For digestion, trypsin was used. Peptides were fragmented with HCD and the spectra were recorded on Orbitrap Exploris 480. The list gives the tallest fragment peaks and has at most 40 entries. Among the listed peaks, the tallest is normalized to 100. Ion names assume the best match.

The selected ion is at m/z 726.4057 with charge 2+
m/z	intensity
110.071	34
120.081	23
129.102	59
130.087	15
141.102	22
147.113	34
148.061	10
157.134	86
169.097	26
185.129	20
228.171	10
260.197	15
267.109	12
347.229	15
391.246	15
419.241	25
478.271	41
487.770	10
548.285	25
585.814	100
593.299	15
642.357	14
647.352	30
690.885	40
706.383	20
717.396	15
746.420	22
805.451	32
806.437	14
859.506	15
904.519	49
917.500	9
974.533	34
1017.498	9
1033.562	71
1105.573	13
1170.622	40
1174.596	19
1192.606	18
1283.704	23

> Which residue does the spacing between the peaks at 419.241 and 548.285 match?
Difference 129.044, in line with glutamate (E) (residue mass 129.043).

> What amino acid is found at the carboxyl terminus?
Lysine, i.e. K.

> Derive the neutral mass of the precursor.
1450.797 Da, from (m/z − 1.00728) × 2.

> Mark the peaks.
147.113 y1 +K
260.197 y2 +I
347.229 y3 +S
478.271 y4 +M
593.299 y5 +D
706.383 y6 +L
805.451 y7 +V
904.519 y8 +V
1033.562 y9 +E
1170.622 y10 +H
585.814 y10^2
1283.704 y11 +L
642.357 y11^2
690.885 y12^2 +P
169.097 b2 +AP
419.241 b4 +LH
548.285 b5 +E
647.352 b6 +V
746.420 b7 +V
859.506 b8 +L
974.533 b9 +D
487.770 b9^2
1105.573 b10 +M
1192.606 b11 +S
129.102 y1-H2O
130.087 y1-NH3
1174.596 b11-H2O
141.102 a2
391.246 a4
717.396 precursor-H2O^2
267.109 HE internal
110.071 immonium H

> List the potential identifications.
APLHEVVLDMSIK
Confidence: 0.99